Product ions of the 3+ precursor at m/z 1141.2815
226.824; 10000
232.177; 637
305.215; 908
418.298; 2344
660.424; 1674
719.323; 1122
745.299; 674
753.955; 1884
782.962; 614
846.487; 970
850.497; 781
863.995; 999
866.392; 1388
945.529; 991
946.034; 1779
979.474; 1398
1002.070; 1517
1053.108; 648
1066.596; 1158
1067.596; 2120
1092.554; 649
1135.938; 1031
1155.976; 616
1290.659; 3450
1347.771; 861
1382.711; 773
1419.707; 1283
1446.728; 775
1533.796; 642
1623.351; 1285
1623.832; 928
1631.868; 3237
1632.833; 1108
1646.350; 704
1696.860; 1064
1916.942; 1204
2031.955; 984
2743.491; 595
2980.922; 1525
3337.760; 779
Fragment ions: 719.323 (y6), 866.392 (y7), 979.474 (y8), 1092.554 (y9), 1290.659 (y11), 1419.707 (y12), 418.298 (b1), 660.424 (b3), 846.487 (b5), 753.955 (b8 2+), 863.995 (b10 2+), 945.529 (b11 2+), 1002.070 (b12 2+), 1066.596 (b13 2+), 2743.491 (b19-NH3), 305.215 (tag ion), 946.034 (b11 2+ M+1)
Suggested sequence: [TMTpro]-LLEGELK[TMTpro]DGYYLEPTILFGQNNMR
Confidence: 99%
Close rivals: none close
Modified residues: a TMTpro tag on the N-terminus and a TMTpro tag on K7; Elemental formula: C143[13C]14H247N33[15N]4O45S; Cleavages seen: 12 of 23; Order not shown by the fragments: L2-E3, G4-E5, L6-D8, G9-Y10, P14-T15, G19-R24

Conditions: For digestion, trypsin was used. Spectra were acquired on Orbitrap Fusion Lumos.